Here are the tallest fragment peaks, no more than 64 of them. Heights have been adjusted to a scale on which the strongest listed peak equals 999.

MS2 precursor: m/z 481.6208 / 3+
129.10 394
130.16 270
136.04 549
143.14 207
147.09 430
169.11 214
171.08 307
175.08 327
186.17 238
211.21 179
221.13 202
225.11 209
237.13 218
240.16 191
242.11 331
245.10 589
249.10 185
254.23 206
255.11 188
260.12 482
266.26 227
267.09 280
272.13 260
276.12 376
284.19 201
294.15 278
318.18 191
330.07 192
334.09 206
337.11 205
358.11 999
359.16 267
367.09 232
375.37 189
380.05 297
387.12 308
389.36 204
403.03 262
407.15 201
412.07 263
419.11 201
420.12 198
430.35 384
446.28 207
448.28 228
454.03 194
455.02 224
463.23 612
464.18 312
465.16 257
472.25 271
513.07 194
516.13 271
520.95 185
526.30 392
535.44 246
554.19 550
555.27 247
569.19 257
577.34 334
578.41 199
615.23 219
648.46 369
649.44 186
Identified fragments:
y1	147.09
y2	260.12
y4	430.35
y5	577.34
b2	245.10
b3	358.11
b5	554.19
y1-H2O	129.10
y2-H2O	242.11
y12++ or y6	648.46
b3 isotope	359.16
b5 isotope	555.27
Call: M[+15.9949]PIPVIQAFGILK
P(correct): 99%
Other contenders: nothing close
Molecular formula: C69H115N15O16S; Monoisotopic mass: 1441.8367 Da; Precursor error: +2.7 ppm; From protein: Fumarate hydratase, mitochondrial (Fh, P97807); Residues: 85-97

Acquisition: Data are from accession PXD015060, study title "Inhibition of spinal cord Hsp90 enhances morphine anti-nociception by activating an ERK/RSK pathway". organism=Mus musculus. The sample: material: spinal cord lysate; extract: SDS-PAGE gel slice, in-gel trypsin digest. These spectra were measured on Orbitrap Fusion Lumos. Fragment masses are of low resolution, good to about 0.5 m/z.